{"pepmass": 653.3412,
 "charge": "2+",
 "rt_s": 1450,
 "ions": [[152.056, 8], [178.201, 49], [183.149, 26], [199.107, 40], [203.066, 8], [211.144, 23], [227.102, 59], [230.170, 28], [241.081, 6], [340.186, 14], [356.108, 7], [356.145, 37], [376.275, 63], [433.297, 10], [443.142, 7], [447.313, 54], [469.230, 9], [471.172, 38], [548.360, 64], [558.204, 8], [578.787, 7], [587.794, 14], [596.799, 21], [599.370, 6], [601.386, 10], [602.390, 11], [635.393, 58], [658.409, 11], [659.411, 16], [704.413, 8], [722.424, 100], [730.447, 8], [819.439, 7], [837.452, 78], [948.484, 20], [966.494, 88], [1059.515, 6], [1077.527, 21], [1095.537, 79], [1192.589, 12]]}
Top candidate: LPEEDSSTAK(+229.16)
Chance of being right: 0.99
Modified residues: a TMT 6/10/11-plex tag on K10
Formula: C52[13C]4H93N12[15N]O22
Calculated mass: 1304.6663 Da
Mass error: +1.2 ppm
Bond coverage: 9 of 9
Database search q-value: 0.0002
Species: Mus musculus
What each peak is:
| m/z | ion |
|---|---|
| 376.275 | y1 |
| 447.313 | y2 |
| 548.360 | y3 |
| 635.393 | y4 |
| 722.424 | y5 |
| 837.452 | y6 |
| 966.494 | y7 |
| 1095.537 | y8 |
| 1192.589 | y9 |
| 596.799 | y9++ |
| 211.144 | b2 |
| 340.186 | b3 |
| 469.230 | b4 |
| 704.413 | y5-H2O |
| 819.439 | y6-H2O |
| 948.484 | y7-H2O |
| 1077.527 | y8-H2O |
| 587.794 | y9-H2O++ |
| 183.149 | a2 |
| 199.107 | int PE-CO |
| 203.066 | int DS |
| 227.102 | int PE |
| 356.145 | int PEE |
| 471.172 | int PEED |
| 558.204 | int PEEDS |
| 230.170 | intact tag |

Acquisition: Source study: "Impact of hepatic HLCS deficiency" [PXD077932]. The biological material was derived from Mus musculus. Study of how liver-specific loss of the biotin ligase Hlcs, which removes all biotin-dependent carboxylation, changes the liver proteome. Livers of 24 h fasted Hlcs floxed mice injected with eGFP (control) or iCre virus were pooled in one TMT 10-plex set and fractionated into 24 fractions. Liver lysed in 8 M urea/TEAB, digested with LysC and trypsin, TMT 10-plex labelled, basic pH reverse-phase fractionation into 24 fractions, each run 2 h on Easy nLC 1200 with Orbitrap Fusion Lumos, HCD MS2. Experimental condition: run type: fraction series; material: liver; genotype: Hlcs floxed; time: 24 h fasted; tmt mix: eGFP-injected control and iCre-injected Hlcs liver knockout; fraction: 19. The proteins were cleaved with trypsin. MS instrument: Orbitrap Fusion Lumos | fragmentation: HCD.